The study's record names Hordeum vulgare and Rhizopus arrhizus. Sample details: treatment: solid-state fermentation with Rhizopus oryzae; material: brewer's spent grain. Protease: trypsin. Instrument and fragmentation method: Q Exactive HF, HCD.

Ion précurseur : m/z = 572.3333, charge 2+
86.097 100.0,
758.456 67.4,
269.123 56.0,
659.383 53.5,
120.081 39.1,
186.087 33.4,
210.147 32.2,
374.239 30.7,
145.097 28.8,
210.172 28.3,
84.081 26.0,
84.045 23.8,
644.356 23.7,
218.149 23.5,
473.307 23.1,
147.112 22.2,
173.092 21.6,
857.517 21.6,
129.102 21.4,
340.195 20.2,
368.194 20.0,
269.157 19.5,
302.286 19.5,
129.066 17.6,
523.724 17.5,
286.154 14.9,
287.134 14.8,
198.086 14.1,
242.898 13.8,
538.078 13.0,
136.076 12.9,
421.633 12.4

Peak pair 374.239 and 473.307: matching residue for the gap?
The spacing of 99.068 matches valine (V), whose residue mass is 99.068.

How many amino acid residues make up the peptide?
Peptide length = 12 residues.

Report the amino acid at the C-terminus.
K = lysine.

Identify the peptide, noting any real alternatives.
AGGTVVWVGVAK (firm)

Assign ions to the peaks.
  84.081 K-NH3 immonium
  129.066 b2
  129.102 y1-H2O
  147.112 y1
  186.087 b3
  218.149 y2
  269.123 b4-H2O
  286.154 int VW
  287.134 b4
  368.194 b5-H2O
  374.239 y4
  473.307 y5
  659.383 y6
  758.456 y7
  857.517 y8

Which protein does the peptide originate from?
Enoyl reductase (ER) domain-containing protein (G6F51_006048, A0A9P7CBK6, Rhizopus oryzae), residues 257 to 268; it is shared, with other genes numbering 3.

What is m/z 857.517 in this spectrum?
That's y8 at m/z 857.517, in other words the last 8 residues (VVWVGVAK), charge 1+.

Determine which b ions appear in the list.
b2, b3 and b4.

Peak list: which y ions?
y1, y2, y4, y5, y6, y7 and y8.